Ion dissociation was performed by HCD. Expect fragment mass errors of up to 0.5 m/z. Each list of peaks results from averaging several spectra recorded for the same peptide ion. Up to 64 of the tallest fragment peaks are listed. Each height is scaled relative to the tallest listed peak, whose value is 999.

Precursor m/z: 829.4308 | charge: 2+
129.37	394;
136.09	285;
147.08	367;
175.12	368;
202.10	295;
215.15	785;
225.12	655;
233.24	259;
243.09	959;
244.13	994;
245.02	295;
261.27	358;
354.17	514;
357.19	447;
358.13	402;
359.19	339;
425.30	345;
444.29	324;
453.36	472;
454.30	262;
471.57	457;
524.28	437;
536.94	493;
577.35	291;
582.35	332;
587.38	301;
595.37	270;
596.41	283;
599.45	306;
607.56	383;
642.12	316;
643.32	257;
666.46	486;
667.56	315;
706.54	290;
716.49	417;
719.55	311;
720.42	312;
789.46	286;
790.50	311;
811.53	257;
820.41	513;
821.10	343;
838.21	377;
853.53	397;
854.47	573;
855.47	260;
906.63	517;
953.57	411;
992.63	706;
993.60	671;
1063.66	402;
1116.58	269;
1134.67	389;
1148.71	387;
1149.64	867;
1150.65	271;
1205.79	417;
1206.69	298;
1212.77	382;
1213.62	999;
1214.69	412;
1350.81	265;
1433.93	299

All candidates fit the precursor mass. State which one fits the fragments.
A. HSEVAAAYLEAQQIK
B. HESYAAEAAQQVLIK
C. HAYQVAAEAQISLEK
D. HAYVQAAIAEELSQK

Option A. b and y ions matched: 15 for A, 3 for B, 3 for C and 4 for D.

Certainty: almost certain
Fragment matches: imm Y at 136.09, y1+ at 147.08, b2+ at 225.12, b3+ at 354.17, b4+ at 453.36, b5+ at 524.28, b6-H2O+ at 577.35, y5+ at 587.38, b6+ at 595.37, b7+ at 666.46, y6+ at 716.49, b8-H2O+ or y7-H2O+ at 811.53, p-H2O++ at 820.41, y8+ at 992.63, y9+ at 1063.66, y10-H2O+ at 1116.58, y10+ at 1134.67, y11+ at 1205.79, y11+ M+1 at 1206.69, y13+ at 1433.93